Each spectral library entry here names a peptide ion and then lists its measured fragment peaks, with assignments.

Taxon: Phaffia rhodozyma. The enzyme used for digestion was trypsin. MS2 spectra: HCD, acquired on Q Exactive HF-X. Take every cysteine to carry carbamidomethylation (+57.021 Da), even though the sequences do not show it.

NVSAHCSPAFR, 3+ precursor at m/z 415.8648
110.072	557	imm H
115.050	67	?
120.081	106	imm F
127.087	170	?
129.102	264	?
130.086	54	?
131.081	58	?
133.043	67	imm C(cam)
136.076	192	?
141.102	177	internal-PA-CO
143.118	75	?
147.113	90	?
155.093	46	?
157.133	69	?
158.092	55	y1-NH3
169.097	214	internal-PA
175.119	288	y1
182.129	55	?
183.113	45	?
185.164	51	?
186.124	776	a2
201.123	44	?
207.113	68	?
209.103	91	internal-AH
210.123	45	?
214.118	132	b2
217.556	61	?
228.134	47	?
244.165	71	?
245.642	138	y4++
267.097	46	?
272.611	49	?
278.124	114	internal-SAH-H2O
296.135	156	internal-SAH
298.097	96	internal-HC
304.118	60	?
316.127	45	?
322.187	130	y2
326.628	45	b6-NH3++
327.966	51	?
338.629	53	?
344.976	313	?
345.976	999	?
368.174	54	?
380.193	49	?
383.215	46	?
393.223	172	y3
398.227	51	?
407.231	45	?
434.046	92	?
437.703	643	y7++
473.220	97	y8++
490.277	611	y4
507.304	120	?
516.737	303	y9++
531.267	75	?
566.272	67	y10++
577.309	353	y5
586.310	101	?
618.344	61	?
656.329	63	?
680.244	66	?
737.339	627	y6
874.398	72	y7
Confidence in the match: 0.99

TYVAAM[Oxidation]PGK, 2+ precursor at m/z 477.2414
110.072	182	?
115.087	64	?
116.071	70	?
120.081	405	?
129.102	356	y1-H2O
130.086	165	y1-NH3
136.076	399	imm Y
141.102	107	?
143.081	64	?
143.118	82	?
147.076	62	?
147.113	246	y1
155.081	104	?
159.076	88	?
171.113	68	?
173.128	154	?
175.090	62	?
175.119	377	?
181.096	68	?
186.123	64	y2-H2O
187.108	191	y2-NH3
187.144	100	?
189.087	64	?
204.134	90	y2
213.123	69	?
223.107	72	?
237.123	999	a2
239.094	85	?
239.114	71	?
240.096	108	?
242.149	65	internal-VAA
262.151	178	?
265.118	345	b2
272.172	94	?
283.142	75	?
301.187	412	y3
342.178	76	?
346.692	70	?
349.203	199	?
357.224	147	?
370.122	74	?
389.183	77	internal-VAAM[Oxidation]
390.211	84	?
394.174	83	?
420.224	100	?
448.736	97	?
468.767	59	?
488.245	92	b5-H2O
495.834	224	?
507.258	98	?
519.259	78	y5
526.299	80	y6-CH4SO
590.294	155	y6
600.346	71	?
625.367	202	y7-CH4SO
663.322	99	?
689.367	200	y7
693.330	70	?
697.399	239	?
712.891	67	?
713.163	59	?
749.394	63	?
806.415	111	?
904.313	63	?
Confidence in the match: 0.99

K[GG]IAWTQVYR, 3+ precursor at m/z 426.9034
110.071	305	?
120.081	189	?
129.066	68	?
129.102	170	?
130.065	999	?
132.081	70	?
136.076	387	imm Y
141.102	173	?
147.113	85	?
158.092	67	y1-NH3
159.091	523	imm W
169.133	78	?
170.060	102	?
175.119	493	y1
187.086	159	?
187.144	56	?
199.180	76	?
200.139	54	?
201.123	55	?
203.127	83	?
207.112	80	?
217.136	54	?
223.155	70	?
230.113	56	internal-TQ
234.144	102	?
235.107	65	?
244.165	63	?
249.159	118	?
251.150	67	?
258.123	85	internal-AW
269.106	57	?
271.213	71	?
274.153	107	?
294.642	65	?
321.155	138	y2-NH3
328.234	192	a2
338.182	427	y2
340.143	64	?
356.229	120	b2
372.166	56	?
386.794	108	?
399.270	58	a3
401.185	277	?
401.681	55	?
409.066	348	?
437.250	786	y3
466.706	89	?
478.225	157	?
502.223	70	?
522.248	68	?
547.299	80	y4-H2O
548.282	240	y4-NH3
565.309	463	y4
567.324	118	?
583.756	86	?
585.346	86	a4
602.340	103	?
605.304	85	?
613.348	112	b4
664.304	306	?
666.355	296	y5
776.404	149	?
801.362	99	?
852.437	77	y6
Confidence in the match: 0.99

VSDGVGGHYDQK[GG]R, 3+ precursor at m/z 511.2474
110.072	999	imm H
129.102	309	?
130.086	145	?
136.076	51	imm Y
138.066	97	?
147.113	244	?
159.113	61	a2
175.119	30	y1
187.108	46	b2
200.103	55	?
213.123	29	?
228.113	57	?
239.150	29	?
240.134	82	?
256.108	28	?
257.161	108	?
258.145	169	?
273.134	687	?
275.171	115	?
301.129	795	?
320.147	40	?
329.153	35	?
340.140	52	?
346.208	78	?
364.672	53	?
370.150	29	?
374.167	37	?
388.161	61	?
410.204	30	?
428.213	47	?
433.240	66	?
480.736	35	y6++
483.235	60	?
486.303	36	?
493.242	30	?
501.245	46	?
501.754	128	?
509.249	32	y7++
520.273	141	?
537.757	95	y8++
545.315	33	y3
570.266	39	?
588.277	41	?
615.803	73	y10++
633.356	76	?
639.288	30	?
657.298	97	?
660.344	30	y4
673.315	76	y11++
675.310	82	?
702.378	39	?
703.363	61	?
716.833	85	y12++
718.349	45	?
720.389	677	?
728.335	114	?
746.346	111	?
763.373	42	?
823.407	51	y5
865.446	33	?
866.429	49	?
874.405	90	?
883.452	448	?
1074.508	41	y8
Confidence in the match: 0.99